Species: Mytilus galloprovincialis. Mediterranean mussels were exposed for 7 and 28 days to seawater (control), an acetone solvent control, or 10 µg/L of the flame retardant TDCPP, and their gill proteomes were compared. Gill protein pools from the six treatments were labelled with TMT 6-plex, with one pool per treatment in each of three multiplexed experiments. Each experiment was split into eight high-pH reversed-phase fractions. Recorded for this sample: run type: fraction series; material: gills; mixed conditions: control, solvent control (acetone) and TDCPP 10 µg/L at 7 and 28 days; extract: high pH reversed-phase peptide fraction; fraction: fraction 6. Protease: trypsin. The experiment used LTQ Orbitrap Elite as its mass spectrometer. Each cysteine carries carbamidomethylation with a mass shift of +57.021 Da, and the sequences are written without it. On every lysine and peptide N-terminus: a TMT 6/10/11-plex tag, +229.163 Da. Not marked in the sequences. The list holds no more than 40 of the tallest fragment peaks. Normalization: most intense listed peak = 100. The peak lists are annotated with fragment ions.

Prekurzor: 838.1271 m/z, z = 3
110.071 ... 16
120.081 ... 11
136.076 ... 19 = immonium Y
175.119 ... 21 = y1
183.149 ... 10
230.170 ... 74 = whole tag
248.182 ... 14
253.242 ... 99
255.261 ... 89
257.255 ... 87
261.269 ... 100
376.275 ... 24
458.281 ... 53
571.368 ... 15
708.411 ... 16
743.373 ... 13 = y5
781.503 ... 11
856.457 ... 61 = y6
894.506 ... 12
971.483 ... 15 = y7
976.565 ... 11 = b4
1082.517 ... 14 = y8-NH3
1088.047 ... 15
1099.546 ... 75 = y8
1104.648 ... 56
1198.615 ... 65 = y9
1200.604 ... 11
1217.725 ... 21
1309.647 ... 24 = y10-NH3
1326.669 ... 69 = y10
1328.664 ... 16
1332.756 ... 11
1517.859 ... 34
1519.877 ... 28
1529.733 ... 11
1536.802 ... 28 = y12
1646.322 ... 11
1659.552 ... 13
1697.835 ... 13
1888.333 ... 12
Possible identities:
#1 KQTCPIQVQDLYEYIR (confidence 99%)
Formula: C107[13C]8H184N26[15N]2O32S
Calculated monoisotopic mass: 2511.3561 Da
Error: +1.3 ppm
Explained intensity: 38%
Cleavages seen: 8 of 15
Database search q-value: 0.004
Species: Mytilus galloprovincialis
Measured neutral mass: 2511.359 Da